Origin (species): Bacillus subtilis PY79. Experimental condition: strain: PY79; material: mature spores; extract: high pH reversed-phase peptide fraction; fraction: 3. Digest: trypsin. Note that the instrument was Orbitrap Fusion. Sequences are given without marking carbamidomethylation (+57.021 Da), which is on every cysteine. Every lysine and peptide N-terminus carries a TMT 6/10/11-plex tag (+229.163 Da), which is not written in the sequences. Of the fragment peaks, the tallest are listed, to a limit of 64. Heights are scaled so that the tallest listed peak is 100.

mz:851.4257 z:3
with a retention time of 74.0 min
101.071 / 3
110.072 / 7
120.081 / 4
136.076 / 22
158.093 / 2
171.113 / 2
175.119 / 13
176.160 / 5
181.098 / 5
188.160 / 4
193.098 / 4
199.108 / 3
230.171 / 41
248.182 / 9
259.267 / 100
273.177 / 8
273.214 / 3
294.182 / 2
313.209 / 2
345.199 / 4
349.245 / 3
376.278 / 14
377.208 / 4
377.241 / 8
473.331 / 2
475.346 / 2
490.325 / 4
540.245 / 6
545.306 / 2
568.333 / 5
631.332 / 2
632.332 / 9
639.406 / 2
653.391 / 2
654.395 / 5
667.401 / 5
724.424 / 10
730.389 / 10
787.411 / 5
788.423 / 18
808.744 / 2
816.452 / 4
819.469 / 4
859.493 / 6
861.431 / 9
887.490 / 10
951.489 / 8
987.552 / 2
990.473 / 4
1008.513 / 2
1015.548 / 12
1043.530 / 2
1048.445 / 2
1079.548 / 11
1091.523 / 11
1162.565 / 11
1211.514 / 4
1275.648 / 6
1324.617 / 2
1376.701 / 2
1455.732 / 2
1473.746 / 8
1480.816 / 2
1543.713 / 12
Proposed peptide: M(+15.99)PSAVGYQPTLATEMGQLQER
Confidence in the match: 0.99
Also possible: none
Error: -2.4 ppm; Matched intensity: 46%; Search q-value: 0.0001; Precursor neutral mass: 2551.255 Da; Stretches of unproven order: P2-A4, V5-G6, G16-Q17, L18-E20
Fragment annotation: imm. Q at 101.071, imm. Y at 136.076, y1-17 at 158.093, y1 at 175.119, whole tag at 230.171, b1 at 377.208, y4 at 545.306, b4-64 at 568.333, b4 at 632.332, b5-64 at 667.401, b6-64 at 724.424, y6 at 730.389, b6 at 788.423, y7 at 861.431, b7 at 951.489, y8 at 990.473, b8-64 at 1015.548, b8 at 1079.548, y9 at 1091.523, y10 at 1162.565, y11 at 1275.648, y12 at 1376.701, y13-18 at 1455.732, y13 at 1473.746
Likely also present: FIYYATGDSYDR, charge 2, m/z 850.41; its peaks: b2 at 490.325, y4 at 540.245, b3 at 653.391, b4 at 816.452, b5 at 887.490